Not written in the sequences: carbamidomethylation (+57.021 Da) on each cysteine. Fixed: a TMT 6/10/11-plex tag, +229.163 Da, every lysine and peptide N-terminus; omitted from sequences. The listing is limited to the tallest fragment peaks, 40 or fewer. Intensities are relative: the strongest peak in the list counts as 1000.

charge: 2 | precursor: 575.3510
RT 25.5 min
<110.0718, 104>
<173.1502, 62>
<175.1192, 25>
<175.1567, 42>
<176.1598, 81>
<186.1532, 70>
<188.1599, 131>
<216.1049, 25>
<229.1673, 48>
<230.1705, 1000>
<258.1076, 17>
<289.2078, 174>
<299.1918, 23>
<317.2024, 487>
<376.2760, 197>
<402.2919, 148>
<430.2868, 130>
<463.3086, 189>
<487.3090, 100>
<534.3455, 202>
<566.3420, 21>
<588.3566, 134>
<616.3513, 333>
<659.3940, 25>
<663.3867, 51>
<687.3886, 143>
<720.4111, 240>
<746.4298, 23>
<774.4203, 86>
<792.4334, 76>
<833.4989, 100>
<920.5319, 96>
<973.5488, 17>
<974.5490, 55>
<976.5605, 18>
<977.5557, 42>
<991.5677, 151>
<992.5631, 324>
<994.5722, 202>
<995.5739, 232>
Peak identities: 230.1705 tag ion | 258.1076 int(GEA) | 289.2078 a1 | 317.2024 b1 | 376.2760 y1 | 402.2919 a2 | 430.2868 b2 | 463.3086 y2 | 487.3090 b3 | 534.3455 y3 | 566.3420 precursor-H2O^2 | 588.3566 a4 | 616.3513 b4 | 659.3940 a5 | 663.3867 y4 | 687.3886 b5 | 720.4111 y5 | 746.4298 a6 | 774.4203 b6 | 833.4989 y6
ID: SIGEASK
Chance of being right: 0.50
Could also be: SLGEASK (prob. 0.50)

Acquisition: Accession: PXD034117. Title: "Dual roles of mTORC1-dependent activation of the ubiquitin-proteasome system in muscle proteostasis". In terms of species, the sample is from Mus musculus. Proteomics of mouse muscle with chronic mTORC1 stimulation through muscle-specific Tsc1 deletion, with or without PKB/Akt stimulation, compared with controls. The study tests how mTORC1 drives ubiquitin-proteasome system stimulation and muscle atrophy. Experimental condition: material: skeletal muscle. The digest was prepared with trypsin. The measurements were made on Q Exactive HF.